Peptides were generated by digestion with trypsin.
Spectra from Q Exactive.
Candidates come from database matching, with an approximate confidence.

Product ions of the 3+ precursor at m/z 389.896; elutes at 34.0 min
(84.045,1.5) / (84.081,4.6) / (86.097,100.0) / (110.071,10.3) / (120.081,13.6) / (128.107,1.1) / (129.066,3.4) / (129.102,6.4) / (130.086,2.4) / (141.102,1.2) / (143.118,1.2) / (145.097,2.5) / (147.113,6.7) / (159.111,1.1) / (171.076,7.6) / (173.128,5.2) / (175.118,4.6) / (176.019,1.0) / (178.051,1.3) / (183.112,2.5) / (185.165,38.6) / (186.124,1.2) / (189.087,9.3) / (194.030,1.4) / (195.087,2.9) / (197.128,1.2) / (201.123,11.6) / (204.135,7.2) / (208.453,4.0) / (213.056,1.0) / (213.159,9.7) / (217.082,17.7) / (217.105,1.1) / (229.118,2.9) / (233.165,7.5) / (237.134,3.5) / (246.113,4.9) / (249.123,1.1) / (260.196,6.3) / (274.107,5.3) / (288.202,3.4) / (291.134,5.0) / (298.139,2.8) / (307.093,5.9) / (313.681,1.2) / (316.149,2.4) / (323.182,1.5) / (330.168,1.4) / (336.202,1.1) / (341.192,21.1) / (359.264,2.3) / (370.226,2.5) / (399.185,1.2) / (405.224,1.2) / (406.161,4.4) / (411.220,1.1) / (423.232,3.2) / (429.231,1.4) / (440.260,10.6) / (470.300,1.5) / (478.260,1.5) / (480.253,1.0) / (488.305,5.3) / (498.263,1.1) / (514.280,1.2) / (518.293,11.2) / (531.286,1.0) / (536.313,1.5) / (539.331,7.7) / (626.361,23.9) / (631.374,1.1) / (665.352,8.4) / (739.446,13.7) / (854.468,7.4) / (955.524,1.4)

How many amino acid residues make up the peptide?
Residues: 11.

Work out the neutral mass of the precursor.
Computed: 1166.666 Da. Method: (m/z − 1.00728) × 3.

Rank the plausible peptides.
* LVTDLSVVHGK - 99%

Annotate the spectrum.
84.081 [imm. K-NH3] | 86.097 [imm. L/I] | 110.071 [imm. H] | 129.102 [y1-H2O] | 130.086 [y1-NH3] | 147.113 [y1] | 173.128 [int VT-CO] | 183.112 [int VT-H2O] | 185.165 [a2] | 186.124 [y2-H2O] | 189.087 [int TD-CO] | 195.087 [int HG] | 201.123 [int VT] | 204.135 [y2] | 213.159 [b2] | 217.082 [int TD] | 229.118 [int DL] | 237.134 [int VH] | 298.139 [int VTD-H2O] | 313.681 [y6²⁺] | 316.149 [int VTD] | 323.182 [y3-H2O] | 330.168 [int TDL] | 336.202 [int VVH] | 341.192 [y3] | 370.226 [y7²⁺] | 411.220 [b4-H2O] | 423.232 [y4-NH3] | 429.231 [b4] | 440.260 [y4] | 478.260 [y9²⁺] | 539.331 [y5] | 626.361 [y6] | 739.446 [y7] | 854.468 [y8] | 955.524 [y9]

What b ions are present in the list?
b2 and b4.

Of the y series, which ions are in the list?
y1, y2, y3, y4, y5, y6, y7, y8 and y9.

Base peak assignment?
m/z 86.097: imm. L/I, the immonium ion of leucine or isoleucine.

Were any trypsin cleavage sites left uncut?
No, none.